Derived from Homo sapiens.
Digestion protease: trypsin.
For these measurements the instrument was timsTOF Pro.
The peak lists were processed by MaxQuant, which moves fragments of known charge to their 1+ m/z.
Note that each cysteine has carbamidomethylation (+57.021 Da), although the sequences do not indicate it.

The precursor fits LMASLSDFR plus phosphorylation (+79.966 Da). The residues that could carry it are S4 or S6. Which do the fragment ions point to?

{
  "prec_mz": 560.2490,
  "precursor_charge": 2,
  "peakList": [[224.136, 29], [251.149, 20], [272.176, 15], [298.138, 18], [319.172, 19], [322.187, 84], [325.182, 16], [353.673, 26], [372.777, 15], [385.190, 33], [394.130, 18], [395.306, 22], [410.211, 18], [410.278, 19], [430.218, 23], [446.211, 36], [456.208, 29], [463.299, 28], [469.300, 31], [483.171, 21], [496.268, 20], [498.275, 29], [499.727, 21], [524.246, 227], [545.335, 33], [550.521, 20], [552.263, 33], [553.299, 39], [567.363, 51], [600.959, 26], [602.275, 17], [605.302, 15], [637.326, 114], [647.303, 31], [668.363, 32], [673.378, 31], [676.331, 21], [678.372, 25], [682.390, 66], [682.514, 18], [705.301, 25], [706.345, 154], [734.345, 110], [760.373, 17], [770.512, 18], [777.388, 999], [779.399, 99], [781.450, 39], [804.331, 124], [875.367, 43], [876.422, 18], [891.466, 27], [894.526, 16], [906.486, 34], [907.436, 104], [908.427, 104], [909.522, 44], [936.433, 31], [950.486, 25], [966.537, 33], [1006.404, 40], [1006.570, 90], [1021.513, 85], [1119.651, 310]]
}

Localization to S4 is in line with b4 at 483.171, y4 at 524.246 and y5 at 637.326; localization to S6 is not. S4 is the site: LMAS(ph)LSDFR.

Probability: 0.99
Assigned peaks: [(322.187, "y2"), (524.246, "y4"), (637.326, "y5"), (319.172, "y5 2+"), (804.331, "y6"), (875.367, "y7"), (1006.404, "y8"), (483.171, "b4"), (706.345, "y6-H3PO4"), (777.388, "y7-H3PO4"), (908.427, "y8-H3PO4"), (385.190, "b4-H3PO4"), (498.275, "b5-H3PO4")]